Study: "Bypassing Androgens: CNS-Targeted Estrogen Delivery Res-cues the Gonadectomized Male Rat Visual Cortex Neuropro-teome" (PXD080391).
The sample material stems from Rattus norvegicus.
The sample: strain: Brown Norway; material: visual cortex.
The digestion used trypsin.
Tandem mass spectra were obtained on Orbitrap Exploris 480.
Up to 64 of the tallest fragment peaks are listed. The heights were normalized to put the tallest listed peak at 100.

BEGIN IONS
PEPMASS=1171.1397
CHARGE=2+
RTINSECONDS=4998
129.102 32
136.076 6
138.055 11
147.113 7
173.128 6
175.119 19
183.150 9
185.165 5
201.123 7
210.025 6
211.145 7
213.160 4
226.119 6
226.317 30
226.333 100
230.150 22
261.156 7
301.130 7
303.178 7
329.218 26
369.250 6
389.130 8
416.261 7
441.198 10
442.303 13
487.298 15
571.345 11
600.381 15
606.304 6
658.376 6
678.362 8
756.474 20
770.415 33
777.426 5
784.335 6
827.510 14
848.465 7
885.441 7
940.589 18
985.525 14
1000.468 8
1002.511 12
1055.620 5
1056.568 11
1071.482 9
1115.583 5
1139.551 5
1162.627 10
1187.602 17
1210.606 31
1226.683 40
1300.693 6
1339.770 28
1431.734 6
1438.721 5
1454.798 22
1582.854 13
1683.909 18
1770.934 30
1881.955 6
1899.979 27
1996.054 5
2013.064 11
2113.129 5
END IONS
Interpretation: TKVIESTQDLGNDLAGVLALQR
Confidence: confident, 99%
Elemental formula: C100H173N29O35 | Calculated mass: 2340.2649 Da | Precursor mass error: -0.0 ppm | Explained intensity: 49% | Backbone bonds with an ion: 18 of 21 | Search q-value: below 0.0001 | From protein: Spectrin beta chain, non-erythrocytic 2 (Sptbn2, Q9QWN8) | Precursor neutral mass: 2340.265 Da
Fragment matches: 175.119 y1, 185.165 int VI-CO, 213.160 int VI, 230.150 b2, 303.178 y2, 329.218 b3, 416.261 y3, 442.303 b4, 487.298 y4, 571.345 b5, 600.381 y5, 658.376 b6, 756.474 y7, 827.510 y8, 940.589 y9, 1002.511 b9, 1055.620 y10, 1056.568 y20++, 1162.627 precursor-NH3++, 1226.683 y12, 1339.770 y13, 1454.798 y14, 1582.854 y15, 1683.909 y16, 1770.934 y17, 1881.955 y18-H2O, 1899.979 y18, 2013.064 y19